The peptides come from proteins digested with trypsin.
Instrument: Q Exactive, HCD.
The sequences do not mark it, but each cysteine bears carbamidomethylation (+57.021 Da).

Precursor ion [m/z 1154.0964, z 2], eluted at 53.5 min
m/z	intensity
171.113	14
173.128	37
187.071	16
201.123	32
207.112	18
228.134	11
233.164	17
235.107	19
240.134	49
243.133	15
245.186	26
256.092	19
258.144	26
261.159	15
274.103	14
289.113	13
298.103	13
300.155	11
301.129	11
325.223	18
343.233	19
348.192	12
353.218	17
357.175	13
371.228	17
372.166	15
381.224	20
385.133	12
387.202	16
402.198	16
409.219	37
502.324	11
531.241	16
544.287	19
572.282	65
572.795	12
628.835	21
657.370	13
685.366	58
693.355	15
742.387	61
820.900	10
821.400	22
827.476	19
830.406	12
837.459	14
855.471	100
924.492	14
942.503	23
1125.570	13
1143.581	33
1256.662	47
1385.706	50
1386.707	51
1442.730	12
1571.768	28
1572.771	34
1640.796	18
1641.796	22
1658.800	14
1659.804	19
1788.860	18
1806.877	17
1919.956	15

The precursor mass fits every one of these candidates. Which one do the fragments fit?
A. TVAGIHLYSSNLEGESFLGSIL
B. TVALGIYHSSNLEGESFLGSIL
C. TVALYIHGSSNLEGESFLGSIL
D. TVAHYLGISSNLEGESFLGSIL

D

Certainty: very strong
Peaks accounted for: 171.113 VA internal, 173.128 a2, 187.071 EG internal, 201.123 b2, 207.112 SF-CO internal, 228.134 NL internal, 233.164 FL-CO internal, 235.107 SF internal, 240.134 GIS-H2O internal, 243.133 LE internal, 245.186 y2, 256.092 GES-H2O internal, 258.144 GIS internal, 261.159 FL internal, 274.103 GES internal, 289.113 SSN internal, 300.155 LEG internal, 301.129 HY internal, 348.192 SFL internal, 357.175 NLE internal, 371.228 y4-H2O, 372.166 AHY internal, 381.224 a4, 402.198 ISSN internal, 409.219 b4, 502.324 y5, 544.287 a5, 572.282 b5, 628.835 b12(2+), 657.370 a6, 685.366 b6, 693.355 b13(2+), 742.387 b7, 820.900 b16-H2O(2+), 827.476 a8, 837.459 b8-H2O, 855.471 b8, 924.492 b9-H2O, 942.503 b9, 1125.570 b11-H2O, 1143.581 b11, 1256.662 b12, 1385.706 b13, 1386.707 b13 M+1, 1442.730 b14, 1571.768 b15, 1572.771 b15 M+1, 1640.796 b16-H2O, 1641.796 b16-H2O M+1, 1658.800 b16, 1659.804 b16 M+1